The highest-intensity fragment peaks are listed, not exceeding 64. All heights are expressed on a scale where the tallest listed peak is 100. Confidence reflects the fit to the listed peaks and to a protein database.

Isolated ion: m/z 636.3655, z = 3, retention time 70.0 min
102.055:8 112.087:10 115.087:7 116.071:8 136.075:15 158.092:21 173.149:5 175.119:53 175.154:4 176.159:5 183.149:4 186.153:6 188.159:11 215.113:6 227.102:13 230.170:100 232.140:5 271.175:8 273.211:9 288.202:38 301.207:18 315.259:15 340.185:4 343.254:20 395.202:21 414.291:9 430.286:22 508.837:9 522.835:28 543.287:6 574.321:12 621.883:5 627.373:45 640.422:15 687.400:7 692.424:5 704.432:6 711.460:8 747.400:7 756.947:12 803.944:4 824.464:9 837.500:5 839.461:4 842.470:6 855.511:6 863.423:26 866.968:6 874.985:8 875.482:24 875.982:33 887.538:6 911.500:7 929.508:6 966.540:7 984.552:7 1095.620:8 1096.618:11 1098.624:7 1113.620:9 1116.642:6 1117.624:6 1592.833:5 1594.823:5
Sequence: [+229.1629]-ALC[+57.0215]LK[+229.1629]PEIEYGR, 99%
Modifications: a TMT 6/10/11-plex tag on the N-terminus, carbamidomethylation on C3 and a TMT 6/10/11-plex tag on K5
Theoretical neutral mass: 1906.0752 Da
Precursor error: -0.3 ppm
Explained intensity: 51%
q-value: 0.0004
Precursor neutral mass: 1906.075 Da
Order not fixed by the main ion series: P6-I8
Ion assignments: cleaved tag = 230.170, y1 = 175.119, b7-NH3++ = 627.373, b5++ = 522.835, y7 = 863.423, y3 = 395.202, y1-NH3 = 158.092, b1 = 301.207, imm Y = 136.075, b9++ = 756.947, b3 = 574.321, imm R-NH3 = 112.087, a1 = 273.211, b2 = 414.291, imm E = 102.055, b4 = 687.400, y10++ = 747.400, y2-NH3 = 215.113, y2 = 232.140, b8++ = 692.424, y11++ = 803.944, int(PEI) = 340.185

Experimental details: Sample origin: Bos taurus. Conditions of this sample: strain: Holstein; material: blood plasma. The protein sample was treated with trypsin for digestion. Acquisition was done on Q Exactive Plus.